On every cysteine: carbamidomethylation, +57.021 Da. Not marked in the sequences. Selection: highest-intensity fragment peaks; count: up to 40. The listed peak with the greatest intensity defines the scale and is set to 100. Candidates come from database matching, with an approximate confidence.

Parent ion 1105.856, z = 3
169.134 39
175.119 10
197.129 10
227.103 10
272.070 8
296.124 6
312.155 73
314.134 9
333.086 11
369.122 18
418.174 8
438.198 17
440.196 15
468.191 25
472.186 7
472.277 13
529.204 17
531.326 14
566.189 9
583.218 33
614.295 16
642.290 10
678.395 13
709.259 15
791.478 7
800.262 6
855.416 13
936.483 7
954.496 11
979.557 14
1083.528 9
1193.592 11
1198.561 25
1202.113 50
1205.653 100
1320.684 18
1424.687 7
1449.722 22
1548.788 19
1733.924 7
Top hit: CQ(-17.03)PVDCGIPESIENGKVEDPESTLFGSVIR 75%
Observed mass: 3314.546 Da
Interpreted peaks:
169.134 39 (int. PV-CO)
175.119 10 (y1)
197.129 10 (int. PV)
227.103 10 (int. PE)
272.070 8 (b2)
296.124 6 (int. PES-H2O)
312.155 73 (int. PVD)
314.134 9 (int. PES)
333.086 11 (int. DCG)
369.122 18 (b3)
418.174 8 (none)
438.198 17 (none)
440.196 15 (a4)
468.191 25 (b4)
472.186 7 (int. PVDC)
472.277 13 (none)
529.204 17 (int. PVDCG)
531.326 14 (y5)
566.189 9 (b5-NH3)
583.218 33 (b5)
614.295 16 (none)
642.290 10 (int. PVDCGI)
678.395 13 (y6)
709.259 15 (none)
791.478 7 (y7)
800.262 6 (none)
855.416 13 (none)
936.483 7 (none)
954.496 11 (none)
979.557 14 (y9)
1083.528 9 (none)
1193.592 11 (y22-NH3 2+)
1198.561 25 (none)
1202.113 50 (y22 2+)
1205.653 100 (y11)
1320.684 18 (y12)
1424.687 7 (y26 2+)
1449.722 22 (y13)
1548.788 19 (y14)
1733.924 7 (none)

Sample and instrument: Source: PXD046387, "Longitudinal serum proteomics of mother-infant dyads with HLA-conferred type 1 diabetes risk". Source species: Homo sapiens. Peptides were generated by digestion with trypsin. These are HCD spectra acquired on Q Exactive HF.